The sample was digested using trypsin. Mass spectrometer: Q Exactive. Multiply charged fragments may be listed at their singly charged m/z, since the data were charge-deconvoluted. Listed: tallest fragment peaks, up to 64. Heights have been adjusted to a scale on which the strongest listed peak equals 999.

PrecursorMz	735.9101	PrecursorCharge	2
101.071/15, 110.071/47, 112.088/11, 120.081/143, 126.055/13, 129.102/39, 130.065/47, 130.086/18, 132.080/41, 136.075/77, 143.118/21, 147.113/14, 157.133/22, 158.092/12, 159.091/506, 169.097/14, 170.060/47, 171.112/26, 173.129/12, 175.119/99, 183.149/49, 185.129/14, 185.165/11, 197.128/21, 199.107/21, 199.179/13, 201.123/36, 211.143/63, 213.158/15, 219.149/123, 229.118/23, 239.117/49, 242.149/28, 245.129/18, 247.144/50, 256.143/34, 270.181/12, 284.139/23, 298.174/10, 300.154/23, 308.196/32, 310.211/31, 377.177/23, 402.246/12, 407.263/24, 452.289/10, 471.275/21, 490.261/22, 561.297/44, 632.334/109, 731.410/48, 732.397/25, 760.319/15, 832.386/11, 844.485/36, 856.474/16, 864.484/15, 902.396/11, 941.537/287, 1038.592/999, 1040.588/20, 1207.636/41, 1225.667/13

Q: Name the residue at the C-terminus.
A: That is arginine (R).

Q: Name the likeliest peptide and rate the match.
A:
- FVWPPLVAAISDR - 0.99

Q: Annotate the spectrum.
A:
ion	m/z
imm R-NH3	112.09
imm F	120.08
int VA-CO	143.12
int AI-CO	157.13
y1-NH3	158.09
imm W	159.09
int VA	171.11
int IS-CO	173.13
y1	175.12
int PL-CO	183.15
int AI	185.13
int LV-CO	185.17
int IS	201.12
int PL	211.14
int LV	213.16
a2	219.15
int VAA	242.15
b2	247.14
int WP-CO	256.14
int WP	284.14
int PPL	308.20
int PLV	310.21
y3	377.18
int PPLV	407.26
int PLVAA	452.29
y9 2+	471.28
y4	490.26
y5	561.30
y6	632.33
y7	731.41
y8	844.49
y9	941.54
y10	1038.59
y11-NH3	1207.64

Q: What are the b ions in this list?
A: b2.

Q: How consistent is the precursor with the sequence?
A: Error +1.7 ppm vs. calculated m/z 735.9088.